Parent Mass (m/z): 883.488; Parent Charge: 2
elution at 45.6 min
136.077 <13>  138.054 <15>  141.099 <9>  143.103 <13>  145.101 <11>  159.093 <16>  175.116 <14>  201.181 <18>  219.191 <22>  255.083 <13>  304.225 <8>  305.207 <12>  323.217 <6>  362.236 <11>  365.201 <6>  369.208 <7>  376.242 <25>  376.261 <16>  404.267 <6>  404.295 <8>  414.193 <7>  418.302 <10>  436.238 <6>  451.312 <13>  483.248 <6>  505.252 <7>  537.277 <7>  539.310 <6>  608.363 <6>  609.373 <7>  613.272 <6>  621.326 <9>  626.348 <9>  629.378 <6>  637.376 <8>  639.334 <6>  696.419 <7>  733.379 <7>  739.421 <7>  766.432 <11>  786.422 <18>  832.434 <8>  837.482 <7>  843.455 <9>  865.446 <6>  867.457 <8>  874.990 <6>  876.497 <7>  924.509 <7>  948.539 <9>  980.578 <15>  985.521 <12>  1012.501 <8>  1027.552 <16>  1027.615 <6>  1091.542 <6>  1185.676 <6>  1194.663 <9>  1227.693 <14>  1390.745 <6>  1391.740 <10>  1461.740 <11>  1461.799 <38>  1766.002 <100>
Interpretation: [+304.2054]-AYSLQLPALWSGR
Probability correct: 99%
Formula: C75[13C]7H128N21[15N]O21
Calculated mass: 1764.9830 Da
Intensity explained: 20%
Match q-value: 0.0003
Order not shown by the fragments: Q5-L6, P7-L9, W10-G12
Fragment assignments: [(136.077, "Y immonium"), (159.093, "W immonium"), (175.116, "y1"), (505.252, "y4"), (539.310, "b2"), (626.348, "b3"), (739.421, "b4"), (786.422, "y7"), (874.990, "prec-NH3++"), (980.578, "b6"), (1027.552, "y9"), (1227.693, "y11"), (1390.745, "y12")]

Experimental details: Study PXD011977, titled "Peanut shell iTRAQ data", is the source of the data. The sample was sourced from Arachis hypogaea. Experimental condition: run type: fraction series; material: shell; extract: high-pH reversed-phase peptide fraction; itraq channels: mixed treatment conditions. For digestion, trypsin was used. These spectra were measured on TripleTOF 5600.